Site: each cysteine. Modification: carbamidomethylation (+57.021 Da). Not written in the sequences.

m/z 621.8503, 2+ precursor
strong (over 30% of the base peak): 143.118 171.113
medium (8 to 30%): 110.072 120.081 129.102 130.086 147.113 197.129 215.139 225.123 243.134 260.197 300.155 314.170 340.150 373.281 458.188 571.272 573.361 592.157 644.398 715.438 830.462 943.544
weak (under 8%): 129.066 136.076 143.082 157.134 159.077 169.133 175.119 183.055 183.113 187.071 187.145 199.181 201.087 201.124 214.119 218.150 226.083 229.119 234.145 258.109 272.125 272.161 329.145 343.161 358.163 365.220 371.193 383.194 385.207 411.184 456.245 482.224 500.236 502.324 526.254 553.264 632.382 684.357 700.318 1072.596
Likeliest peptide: GLELDAAAEIIK
How sure: 99%
Lower-ranked matches: none in contention
Bonds covered: 10 of 11
Fragment annotation: 147.11 (y1); 260.20 (y2); 373.28 (y3); 502.32 (y4); 573.36 (y5); 644.40 (y6); 715.44 (y7); 830.46 (y8); 943.54 (y9); 1072.60 (y10); 171.11 (b2); 300.16 (b3); 129.10 (y1-H2O); 130.09 (y1-NH3); 143.12 (a2); 272.16 (a3); 143.08 (int AA); 159.08 (int DA-CO); 187.07 (int DA); 201.09 (int AE); 201.12 (int LD-CO); 214.12 (int AAA); 215.14 (int LE-CO); 225.12 (int LE-H2O); 229.12 (int LD); 243.13 (int LE); 258.11 (int DAA); 272.13 (int AAE); 314.17 (int AEI); 329.15 (int DAAA); 340.15 (int ELD-H2O); 343.16 (int AAAE); 358.16 (int ELD); 371.19 (int LDAA); 385.21 (int AAEI)

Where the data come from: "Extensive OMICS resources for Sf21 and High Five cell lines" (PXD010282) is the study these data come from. Species in the dataset: Spodoptera frugiperda and Trichoplusia ni. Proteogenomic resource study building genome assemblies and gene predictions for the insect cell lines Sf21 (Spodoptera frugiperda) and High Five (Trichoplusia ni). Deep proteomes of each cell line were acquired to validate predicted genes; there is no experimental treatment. Experimental condition: strain: Sf21; material: cells; extract: tryptic peptides, high pH reversed-phase prefractionated; method: MaxQuant Andromeda peak list, HCD FTMS. The proteins underwent trypsin digestion. Fragment m/z values are singly charged equivalents where a charge could be assigned, and as recorded otherwise.